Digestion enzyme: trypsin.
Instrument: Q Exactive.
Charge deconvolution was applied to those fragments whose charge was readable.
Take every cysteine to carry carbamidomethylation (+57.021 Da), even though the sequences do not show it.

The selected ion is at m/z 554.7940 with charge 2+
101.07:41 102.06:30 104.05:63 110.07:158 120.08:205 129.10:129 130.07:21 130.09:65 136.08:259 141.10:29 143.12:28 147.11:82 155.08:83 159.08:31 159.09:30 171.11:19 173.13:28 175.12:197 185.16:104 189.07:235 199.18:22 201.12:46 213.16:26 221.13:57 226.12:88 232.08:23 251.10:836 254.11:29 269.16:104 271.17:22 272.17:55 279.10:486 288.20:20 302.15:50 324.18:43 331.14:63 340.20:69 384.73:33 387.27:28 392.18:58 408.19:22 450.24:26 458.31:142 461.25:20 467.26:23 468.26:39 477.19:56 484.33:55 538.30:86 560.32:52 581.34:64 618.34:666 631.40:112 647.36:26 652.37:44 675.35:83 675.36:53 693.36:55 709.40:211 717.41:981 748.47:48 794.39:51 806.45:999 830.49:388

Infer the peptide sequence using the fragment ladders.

The precursor, m/z 554.7940 with charge state 2+, has neutral mass 1107.573 Da.

y ladder as read from the C-terminus, with water plus a proton (19.018) as the base:
y1 175.12: +156.10 = R
y2 288.20: +113.08 = L/I
y3 387.27: +99.07 = V
y4 458.31: +71.04 = A
y5 618.34: +160.03 = C(+57.02)
y6 717.41: +99.07 = V
y7 830.49: +113.08 = L/I
What is left from the last y ion to MH+: 278.09 = possibly D + Y, or F + M, or M + M(+15.99) (order not shown)

b-ion series, N-terminus onward, starting at 1.007 (a proton):
b2 279.10: +278.09 = possibly D + Y, or F + M, or M + M(+15.99) (order not shown)
b3 392.18: +113.08 = L/I

Combined: [gap 278.09]LVCAVLR. These steps give only the mass of each gap. I and L are not distinguished.

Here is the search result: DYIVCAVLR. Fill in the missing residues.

DY weighs 278.090, for the gap of 278.09.
Its calculated mass is 1107.575 Da, and the precursor gives 1107.573.

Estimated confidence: almost certain
Peak labels: 175.12 y1 | 288.20 y2 | 387.27 y3 | 458.31 y4 | 618.34 y5 | 717.41 y6 | 830.49 y7 | 279.10 b2 | 392.18 b3 | 271.17 y2-NH3 | 251.10 a2 | 143.12 int AV-CO | 171.11 int AV | 185.16 int IV-CO | 213.16 int IV | 232.08 int CA | 331.14 int VCA | 136.08 imm(Y)